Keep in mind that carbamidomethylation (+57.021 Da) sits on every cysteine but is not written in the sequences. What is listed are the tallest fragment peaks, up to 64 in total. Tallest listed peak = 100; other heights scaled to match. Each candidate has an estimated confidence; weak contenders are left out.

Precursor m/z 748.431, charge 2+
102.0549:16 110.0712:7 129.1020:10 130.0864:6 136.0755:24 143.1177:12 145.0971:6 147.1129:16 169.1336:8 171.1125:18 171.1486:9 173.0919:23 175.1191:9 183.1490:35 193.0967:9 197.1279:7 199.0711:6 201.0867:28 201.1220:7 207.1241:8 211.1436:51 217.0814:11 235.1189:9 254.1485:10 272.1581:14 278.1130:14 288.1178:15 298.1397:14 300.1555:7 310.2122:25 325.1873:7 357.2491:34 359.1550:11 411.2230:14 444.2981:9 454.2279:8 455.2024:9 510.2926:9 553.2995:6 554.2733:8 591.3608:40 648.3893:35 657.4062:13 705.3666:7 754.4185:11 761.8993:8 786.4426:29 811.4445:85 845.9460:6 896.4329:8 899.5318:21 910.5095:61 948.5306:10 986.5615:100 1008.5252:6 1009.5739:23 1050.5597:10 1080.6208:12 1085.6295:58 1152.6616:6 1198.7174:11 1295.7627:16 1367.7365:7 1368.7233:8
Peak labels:
mz,ion
175.1191,y1+ +R
444.2981,y4+ +GVL
657.4062,y6+ +NV
786.4426,y7+ +E
899.5318,y8+ +L
986.5615,y9+ +S
1085.6295,y10+ +V
1198.7174,y11+ +L
1295.7627,y12+ +P
648.3893,y12++
201.0867,b2+ +AE
298.1397,b3+ +P
411.2230,b4+ +L
510.2926,b5+ +V
173.0919,a2+
310.2122,PLV internal
102.0549,Imm-E
Top hit: AEPLVSLENVGVLR
Posterior probability: 99%
Lower-ranked matches: nothing close
Formula: C66H114N18O21; Calculated monoisotopic mass: 1494.8406 Da; Share of listed intensity explained: 38%; Backbone bonds with an ion: 9 of 13; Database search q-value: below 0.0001; Precursor neutral mass: 1494.847 Da
Probable co-eluting peptide: LGTAEVESALVSHNLVSEAAVVGYPHPIK (4+, m/z 747.65): y1+ 147.1129, b2+ 171.1125, b3+ 272.1581, y3+ 357.2491, y5+ 591.3608, y7+ 811.4445, y8+ 910.5095, y10+ 1080.6208, y13+ 1367.7365

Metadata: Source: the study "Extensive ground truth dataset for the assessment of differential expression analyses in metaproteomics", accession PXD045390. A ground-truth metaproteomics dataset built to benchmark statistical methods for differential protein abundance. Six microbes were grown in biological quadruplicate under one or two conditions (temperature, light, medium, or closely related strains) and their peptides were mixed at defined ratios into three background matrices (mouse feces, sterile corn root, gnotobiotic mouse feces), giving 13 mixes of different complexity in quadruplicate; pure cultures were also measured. The digestion used trypsin. Setup: Orbitrap Exploris 480, HCD.